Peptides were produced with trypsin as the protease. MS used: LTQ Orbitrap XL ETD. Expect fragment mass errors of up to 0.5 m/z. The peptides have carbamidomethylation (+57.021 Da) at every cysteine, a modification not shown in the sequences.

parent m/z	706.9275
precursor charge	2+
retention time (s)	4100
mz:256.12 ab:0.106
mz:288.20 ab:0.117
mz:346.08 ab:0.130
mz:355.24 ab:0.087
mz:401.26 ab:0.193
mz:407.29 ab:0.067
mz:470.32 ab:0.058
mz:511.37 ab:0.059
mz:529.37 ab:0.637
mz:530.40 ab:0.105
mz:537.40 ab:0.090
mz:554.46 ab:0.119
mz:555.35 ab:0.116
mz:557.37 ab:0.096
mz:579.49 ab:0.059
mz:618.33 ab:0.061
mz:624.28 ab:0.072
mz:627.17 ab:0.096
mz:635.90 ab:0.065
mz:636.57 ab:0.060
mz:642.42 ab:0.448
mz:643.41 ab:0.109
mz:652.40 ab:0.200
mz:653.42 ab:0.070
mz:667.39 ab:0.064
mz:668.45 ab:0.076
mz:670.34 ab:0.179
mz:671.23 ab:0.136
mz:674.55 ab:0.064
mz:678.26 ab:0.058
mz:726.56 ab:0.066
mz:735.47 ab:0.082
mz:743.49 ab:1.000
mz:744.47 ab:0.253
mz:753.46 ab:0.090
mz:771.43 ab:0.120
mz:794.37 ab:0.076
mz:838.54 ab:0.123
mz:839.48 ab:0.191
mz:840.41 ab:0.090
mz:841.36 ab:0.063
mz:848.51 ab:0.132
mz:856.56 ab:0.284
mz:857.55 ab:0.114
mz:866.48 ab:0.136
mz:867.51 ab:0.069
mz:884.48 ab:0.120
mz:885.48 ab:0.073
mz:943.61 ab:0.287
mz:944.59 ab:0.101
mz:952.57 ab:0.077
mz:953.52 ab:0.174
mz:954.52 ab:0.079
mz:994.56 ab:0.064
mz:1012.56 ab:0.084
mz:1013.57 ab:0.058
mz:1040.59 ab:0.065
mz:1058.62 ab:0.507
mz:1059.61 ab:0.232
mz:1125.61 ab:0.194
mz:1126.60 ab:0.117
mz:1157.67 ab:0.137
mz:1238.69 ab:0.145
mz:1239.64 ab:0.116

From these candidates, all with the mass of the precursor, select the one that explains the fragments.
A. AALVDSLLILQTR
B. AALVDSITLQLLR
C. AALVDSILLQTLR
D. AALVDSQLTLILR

Answer: B
Ion types: b and y; matched: 15 for A, 22 for B, 17 for C and 17 for D.

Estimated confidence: 99%
Peak labels: 256.12 b3 | 288.20 y2 | 355.24 b4 | 401.26 y3 | 470.32 b5 | 511.37 y4-H2O | 529.37 y4 | 530.40 y4 isotope | 557.37 b6 | 579.49 y10++ | 635.90 y11++ | 642.42 y5 | 643.41 y5 isotope | 652.40 b7-H2O | 653.42 b7-H2O isotope | 670.34 b7 | 726.56 y6-NH3 | 743.49 y6 | 744.47 y6 isotope | 753.46 b8-H2O | 771.43 b8 | 838.54 y7-H2O | 839.48 y7-NH3 | 840.41 y7-NH3 isotope | 856.56 y7 | 857.55 y7 isotope | 866.48 b9-H2O | 884.48 b9 | 885.48 b9 isotope | 943.61 y8 | 944.59 y8 isotope | 994.56 b10-H2O | 1012.56 b10 | 1013.57 b10 isotope | 1040.59 y9-H2O | 1058.62 y9 | 1059.61 y9 isotope | 1125.61 b11 | 1126.60 b11 isotope | 1157.67 y10 | 1238.69 b12 | 1239.64 b12 isotope